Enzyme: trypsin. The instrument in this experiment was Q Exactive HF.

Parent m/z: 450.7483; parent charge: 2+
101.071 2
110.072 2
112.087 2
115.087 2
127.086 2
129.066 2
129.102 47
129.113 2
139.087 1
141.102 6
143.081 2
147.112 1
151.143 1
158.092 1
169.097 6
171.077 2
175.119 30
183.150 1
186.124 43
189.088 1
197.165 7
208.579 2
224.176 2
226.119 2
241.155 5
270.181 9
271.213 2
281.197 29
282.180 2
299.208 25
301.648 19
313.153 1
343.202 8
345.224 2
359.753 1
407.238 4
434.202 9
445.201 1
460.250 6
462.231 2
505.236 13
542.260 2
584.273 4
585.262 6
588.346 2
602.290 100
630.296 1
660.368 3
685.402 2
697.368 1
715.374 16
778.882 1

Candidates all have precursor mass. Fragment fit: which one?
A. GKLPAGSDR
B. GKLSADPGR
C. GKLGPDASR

Select A (GKLPAGSDR).

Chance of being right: 0.99
Labelled peaks:
175.119 → y1
434.202 → y4
505.236 → y5
602.290 → y6
301.648 → y6++
715.374 → y7
186.124 → b2
299.208 → b3
158.092 → y1-NH3
585.262 → y6-NH3
697.368 → y7-H2O
169.097 → b2-NH3
281.197 → b3-H2O
282.180 → b3-NH3
271.213 → a3
101.071 → int(AG-CO)
129.066 → int(AG)
226.119 → int(PAG)
313.153 → int(PAGS)
112.087 → imm R-NH3
129.113 → imm R